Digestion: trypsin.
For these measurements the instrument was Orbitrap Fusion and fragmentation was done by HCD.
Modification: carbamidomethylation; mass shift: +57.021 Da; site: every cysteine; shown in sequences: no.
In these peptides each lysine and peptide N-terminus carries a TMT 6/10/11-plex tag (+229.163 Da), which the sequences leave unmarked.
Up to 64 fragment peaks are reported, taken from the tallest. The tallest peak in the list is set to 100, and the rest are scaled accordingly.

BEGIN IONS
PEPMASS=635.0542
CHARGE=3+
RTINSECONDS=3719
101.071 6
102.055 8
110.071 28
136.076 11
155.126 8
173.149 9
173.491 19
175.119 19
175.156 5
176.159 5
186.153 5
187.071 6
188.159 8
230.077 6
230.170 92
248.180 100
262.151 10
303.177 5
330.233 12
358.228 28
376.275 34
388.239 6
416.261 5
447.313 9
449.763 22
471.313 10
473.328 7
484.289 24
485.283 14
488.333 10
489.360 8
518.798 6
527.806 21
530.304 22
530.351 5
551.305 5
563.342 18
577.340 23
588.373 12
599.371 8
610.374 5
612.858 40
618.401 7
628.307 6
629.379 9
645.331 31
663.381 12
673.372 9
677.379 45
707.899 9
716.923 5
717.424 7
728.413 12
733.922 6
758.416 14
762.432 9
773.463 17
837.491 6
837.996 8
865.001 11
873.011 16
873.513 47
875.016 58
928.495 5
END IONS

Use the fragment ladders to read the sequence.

Converting the precursor at m/z 635.0542 (3+) to neutral mass gives 1902.141 Da.

y-ion ladder, read starting at the C-terminus, from H2O plus a proton (19.018):
y1 376.275: +357.257 = K(+229.16)
y2 489.360: +113.085 = L/I
y3 618.401: +129.041 = E
Remainder from the last y ion to MH+: 1284.75 = a gap, not read here

b series | from N-terminus | start H+ (1.007):
b1 358.228: +357.221 = Q with the terminal +229.16
b2 471.313: +113.085 = L/I
b3 599.371: +128.058 = Q
b4 728.413: +129.042 = E
b6 928.495: +200.082 = a gap (could be A + E, in either order)

The complement of y 618.401 lies 357.26 from b 928.495: K(+229.16)

These singly charged ions give only part of the sequence: QLQE[gap 200.082]KELK. L is written for L/I.

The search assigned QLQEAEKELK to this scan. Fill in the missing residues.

AE accounts for the 200.082 gap (calc. 200.080).
Whole peptide: calculated 1902.139 Da, measured 1902.141.

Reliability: 0.99
Fragment ions:
* 101.07 = immonium Q
* 102.06 = immonium E
* 230.17 = whole tag
* 330.23 = a1
* 358.23 = b1
* 376.28 = y1
* 471.31 = b2
* 488.33 = y4(2+)
* 489.36 = y2
* 588.37 = y6(2+)
* 599.37 = b3
* 618.40 = y3
* 629.38 = precursor-NH3(3+)
* 707.90 = b8(2+)
* 716.92 = y8(2+)
* 717.42 = y8(2+) iso1
* 728.41 = b4
* 773.46 = y9(2+)
* 928.50 = b6